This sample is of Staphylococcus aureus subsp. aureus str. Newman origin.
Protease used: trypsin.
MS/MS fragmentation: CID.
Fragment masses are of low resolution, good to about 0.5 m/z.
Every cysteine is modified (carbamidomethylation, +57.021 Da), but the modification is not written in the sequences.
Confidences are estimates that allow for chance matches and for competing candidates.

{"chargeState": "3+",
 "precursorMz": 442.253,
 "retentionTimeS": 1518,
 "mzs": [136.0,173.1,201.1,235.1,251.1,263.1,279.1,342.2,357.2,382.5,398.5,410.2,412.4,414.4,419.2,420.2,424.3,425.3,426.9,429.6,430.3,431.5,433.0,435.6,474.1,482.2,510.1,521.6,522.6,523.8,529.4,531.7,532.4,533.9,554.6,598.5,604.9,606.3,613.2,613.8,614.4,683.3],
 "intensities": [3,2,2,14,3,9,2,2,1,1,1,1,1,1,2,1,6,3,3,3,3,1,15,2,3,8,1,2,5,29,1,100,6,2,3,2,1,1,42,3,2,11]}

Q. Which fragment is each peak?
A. 136.0 -> imm. Y, 235.1 -> a2+, 263.1 -> b2+, 531.7 -> y9++, 613.2 -> y10++

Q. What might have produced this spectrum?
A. VYVNK[+8.0142]VEQTTK[+8.0142] - 0.99